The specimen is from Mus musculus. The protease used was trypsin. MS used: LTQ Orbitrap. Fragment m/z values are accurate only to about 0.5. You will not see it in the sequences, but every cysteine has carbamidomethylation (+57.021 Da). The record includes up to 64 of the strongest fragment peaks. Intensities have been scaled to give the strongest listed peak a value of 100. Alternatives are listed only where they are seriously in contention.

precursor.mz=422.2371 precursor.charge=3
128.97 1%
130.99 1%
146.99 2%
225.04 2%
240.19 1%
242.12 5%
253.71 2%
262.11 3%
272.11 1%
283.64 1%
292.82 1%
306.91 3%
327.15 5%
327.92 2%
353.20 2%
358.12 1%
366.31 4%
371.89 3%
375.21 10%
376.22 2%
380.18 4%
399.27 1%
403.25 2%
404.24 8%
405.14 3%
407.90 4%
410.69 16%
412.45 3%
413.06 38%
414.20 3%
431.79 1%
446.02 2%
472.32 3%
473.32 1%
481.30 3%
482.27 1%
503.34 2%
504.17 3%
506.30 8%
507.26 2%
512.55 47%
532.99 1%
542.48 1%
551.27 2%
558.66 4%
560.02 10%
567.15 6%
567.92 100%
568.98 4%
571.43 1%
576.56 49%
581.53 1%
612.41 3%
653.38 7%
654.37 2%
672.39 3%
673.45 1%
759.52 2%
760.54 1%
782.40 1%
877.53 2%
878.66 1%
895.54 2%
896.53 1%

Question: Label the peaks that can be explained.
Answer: y_9^2 at 576.56 | y_8^2 at 512.55 | b_9^2 at 560.02 | y_3 at 375.21 | y_4 at 506.30 | y_5 at 653.38 | b_2 at 242.12 | y_5^2 at 327.15 | b_6^2 at 380.18 | b_5^2 at 306.91 | b_5 at 612.41 | y_2 at 262.11 | y_1 at 146.99 | y_5 iso1 at 654.37 | y_4 iso1 at 507.26 | y_7 at 895.54 | y_3 iso1 at 376.22 | y_7 iso1 at 896.53

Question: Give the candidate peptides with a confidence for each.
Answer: IQKLEFMLDK, probability 99%

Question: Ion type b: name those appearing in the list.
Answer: b2, b5, b6 and b9.